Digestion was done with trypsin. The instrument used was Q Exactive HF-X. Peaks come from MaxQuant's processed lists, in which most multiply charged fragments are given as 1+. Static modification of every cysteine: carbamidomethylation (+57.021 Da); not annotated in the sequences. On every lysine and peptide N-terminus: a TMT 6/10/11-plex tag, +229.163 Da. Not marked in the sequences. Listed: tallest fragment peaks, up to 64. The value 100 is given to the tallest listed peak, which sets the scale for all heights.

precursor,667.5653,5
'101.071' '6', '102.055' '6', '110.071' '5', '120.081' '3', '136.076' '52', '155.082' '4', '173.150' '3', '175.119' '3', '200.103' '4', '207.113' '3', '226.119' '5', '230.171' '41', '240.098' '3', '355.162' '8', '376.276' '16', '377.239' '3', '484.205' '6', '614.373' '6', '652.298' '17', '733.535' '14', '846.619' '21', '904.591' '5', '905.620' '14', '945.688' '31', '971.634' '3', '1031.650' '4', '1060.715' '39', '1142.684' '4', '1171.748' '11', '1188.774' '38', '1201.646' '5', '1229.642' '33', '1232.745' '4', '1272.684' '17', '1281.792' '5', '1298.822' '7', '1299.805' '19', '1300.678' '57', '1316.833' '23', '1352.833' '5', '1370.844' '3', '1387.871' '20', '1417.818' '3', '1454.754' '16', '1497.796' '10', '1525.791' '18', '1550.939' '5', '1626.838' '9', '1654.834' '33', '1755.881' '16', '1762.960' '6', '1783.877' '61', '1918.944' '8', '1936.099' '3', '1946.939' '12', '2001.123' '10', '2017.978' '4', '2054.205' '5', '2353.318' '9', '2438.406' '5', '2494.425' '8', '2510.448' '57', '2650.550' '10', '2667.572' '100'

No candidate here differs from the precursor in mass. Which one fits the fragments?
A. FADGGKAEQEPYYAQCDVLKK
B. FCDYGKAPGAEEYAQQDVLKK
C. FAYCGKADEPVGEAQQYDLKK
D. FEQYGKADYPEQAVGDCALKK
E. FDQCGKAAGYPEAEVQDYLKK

The answer is B.

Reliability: very high
Fragment ions: {"y1": 376.276, "y2": 733.535, "y3": 846.619, "y4": 945.688, "y5": 1060.715, "y6": 1188.774, "y7": 1316.833, "y8": 1387.871, "y9": 1550.939, "b1": 377.239, "b3": 652.298, "b6": 1229.642, "b7": 1300.678, "b9": 1454.754, "b10": 1525.791, "b11": 1654.834, "b12": 1783.877, "b13": 1946.939, "b14": 2017.978, "y6-NH3": 1171.748, "y7-H2O": 1298.822, "y7-NH3": 1299.805, "y8-NH3": 1370.844, "a6": 1201.646, "a7": 1272.684, "a10": 1497.796, "a11": 1626.838, "a12": 1755.881, "a13": 1918.944, "int PG": 155.082, "int AQ": 200.103, "int APG": 226.119, "int PGAE": 355.162, "int PGAEE": 484.205, "imm(Q)": 101.071, "imm(E)": 102.055, "imm(F)": 120.081, "imm(Y)": 136.076, "cleaved tag": 230.171}